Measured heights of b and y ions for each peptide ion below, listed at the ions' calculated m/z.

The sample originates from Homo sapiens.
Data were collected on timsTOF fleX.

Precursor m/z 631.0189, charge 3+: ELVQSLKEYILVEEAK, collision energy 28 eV
Mz 243.1339 i 56 ion b2
Mz 342.2024 i 58 ion b3
Mz 347.1925 i 79 ion y3
Mz 401.2395 i 96 ion y7 2+
Mz 470.2609 i 49 ion b4
Mz 476.2351 i 52 ion y4
Mz 545.7926 i 71 ion b9 2+
Mz 575.3035 i 100 ion y5
Mz 602.3346 i 29 ion b10 2+
Mz 658.8766 i 45 ion b11 2+
Mz 670.3770 i 19 ion b6
Mz 688.3876 i 100 ion y6
Mz 711.3979 i 68 ion y12 2+
Mz 775.4272 i 54 ion y13 2+
Mz 801.4716 i 52 ion y7
Mz 824.9614 i 62 ion y14 2+
Mz 927.5146 i 38 ion b8
Mz 964.5350 i 47 ion y8
Mz 1090.5779 i 41 ion b9
Mz 1203.6620 i 37 ion b10
Mz 1221.6725 i 19 ion y10
Mz 1316.7460 i 15 ion b11

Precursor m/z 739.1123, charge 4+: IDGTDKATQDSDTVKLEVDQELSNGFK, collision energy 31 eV
Mz 229.1183 i 41 ion b2
Mz 502.2144 i 39 ion b5
Mz 552.2776 i 66 ion y5
Mz 568.7828 i 84 ion y10 2+
Mz 665.3617 i 100 ion y6
Mz 674.7968 i 39 ion b13 2+
Mz 753.8936 i 48 ion y13 2+
Mz 788.3785 i 47 ion b15 2+
Mz 794.4043 i 38 ion y7
Mz 803.4278 i 22 ion y14 2+
Mz 909.4418 i 38 ion b17 2+
Mz 911.4651 i 43 ion y16 2+
Mz 1012.4946 i 38 ion y18 2+
Mz 1016.4895 i 49 ion b19 2+
Mz 1037.4899 i 8 ion y9
Mz 1080.5188 i 36 ion b20 2+
Mz 1136.5582 i 38 ion y10
Mz 1145.0400 i 34 ion b21 2+

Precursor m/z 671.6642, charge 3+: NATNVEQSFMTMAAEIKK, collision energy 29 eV
Mz 287.1350 i 21 ion b3
Mz 395.7282 i 5 ion y7 2+
Mz 401.1779 i 20 ion b4
Mz 446.2520 i 46 ion y8 2+
Mz 500.2463 i 39 ion b5
Mz 517.3344 i 33 ion y4
Mz 588.3715 i 21 ion y5
Mz 628.8225 i 100 ion y11 2+
Mz 629.2889 i 5 ion b6
Mz 659.4086 i 25 ion y6
Mz 692.8518 i 39 ion y12 2+
Mz 757.3475 i 41 ion b7
Mz 757.3731 i 32 ion y13 2+
Mz 790.4492 i 46 ion y7
Mz 806.9073 i 22 ion y14 2+
Mz 844.3795 i 4 ion b8
Mz 863.9288 i 45 ion y15 2+
Mz 891.4968 i 30 ion y8
Mz 914.4526 i 38 ion y16 2+
Mz 949.9712 i 27 ion y17 2+
Mz 991.4479 i 16 ion b9
Mz 1169.6057 i 15 ion y10
Mz 1256.6377 i 4 ion y11